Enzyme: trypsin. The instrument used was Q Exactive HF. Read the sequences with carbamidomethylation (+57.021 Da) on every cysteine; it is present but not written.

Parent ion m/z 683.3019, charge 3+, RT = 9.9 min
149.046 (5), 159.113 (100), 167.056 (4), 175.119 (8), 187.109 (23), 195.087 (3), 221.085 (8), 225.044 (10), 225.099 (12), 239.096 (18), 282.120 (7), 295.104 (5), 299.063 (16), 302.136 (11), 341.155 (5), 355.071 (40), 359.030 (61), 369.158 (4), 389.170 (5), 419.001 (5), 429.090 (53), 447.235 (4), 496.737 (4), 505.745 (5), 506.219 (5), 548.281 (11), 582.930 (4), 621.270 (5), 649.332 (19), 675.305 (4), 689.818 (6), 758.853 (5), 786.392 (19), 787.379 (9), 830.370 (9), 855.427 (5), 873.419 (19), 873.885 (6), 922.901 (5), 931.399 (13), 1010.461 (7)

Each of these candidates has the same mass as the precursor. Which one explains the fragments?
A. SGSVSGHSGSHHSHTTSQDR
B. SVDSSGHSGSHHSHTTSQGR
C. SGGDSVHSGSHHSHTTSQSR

B

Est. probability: 99%
Peaks accounted for: a2 159.11, b2 187.11, y6 649.33, y8 873.42, y7 786.39, y18(2+) 931.40, int HS 225.10, b3 302.14, y5 548.28, y16(2+) 830.37, y1 175.12, int SGH 282.12, y17(2+) 873.89, y13(2+) 689.82, y9(2+) 505.75, b4 389.17, y18(3+) 621.27, y18-NH3(2+) 922.90, y17(3+) 582.93, y9-H2O(2+) 496.74, y4 447.24, int GH 195.09